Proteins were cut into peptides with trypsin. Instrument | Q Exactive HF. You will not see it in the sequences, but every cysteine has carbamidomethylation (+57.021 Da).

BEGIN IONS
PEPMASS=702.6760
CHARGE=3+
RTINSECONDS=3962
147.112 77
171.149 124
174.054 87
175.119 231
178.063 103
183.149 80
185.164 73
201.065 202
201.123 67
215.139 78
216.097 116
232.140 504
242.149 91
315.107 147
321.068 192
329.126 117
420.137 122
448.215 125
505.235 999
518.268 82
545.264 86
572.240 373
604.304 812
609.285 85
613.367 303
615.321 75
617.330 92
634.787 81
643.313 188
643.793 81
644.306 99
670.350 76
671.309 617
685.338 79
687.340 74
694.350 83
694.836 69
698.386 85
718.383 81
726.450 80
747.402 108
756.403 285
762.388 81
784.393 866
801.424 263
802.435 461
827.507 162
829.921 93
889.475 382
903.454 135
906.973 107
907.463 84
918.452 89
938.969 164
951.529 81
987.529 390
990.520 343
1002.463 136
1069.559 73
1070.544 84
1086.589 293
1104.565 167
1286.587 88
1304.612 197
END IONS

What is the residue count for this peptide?
Residues: 19.

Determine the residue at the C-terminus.
Arginine, symbol R.

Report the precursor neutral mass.
Result 2105.006 Da; calc: (m/z − 1.00728) × 3.

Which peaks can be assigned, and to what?
* 175.119 = y1 +R
* 232.140 = y2 +G
* 448.215 = y4 +TD
* 505.235 = y5 +G
* 604.304 = y6 +V
* 802.435 = y8 +VV
* 889.475 = y9 +S
* 990.520 = y10 +T
* 1104.565 = y11 +N
* 572.240 = b5
* 671.309 = b6 +V
* 784.393 = b7 +L
* 1002.463 = b8 +W(diox)
* 609.285 = b10++ +NT
* 216.097 = y4-NH3++
* 643.793 = b11-H2O++
* 643.313 = a6
* 756.403 = a7

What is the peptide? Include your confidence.
DRNGEVLW(diox)NTSVVVGTDGR
Estimated confidence: 90%

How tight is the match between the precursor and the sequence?
The deviation from the calculated m/z of 702.6785 is -3.6 ppm.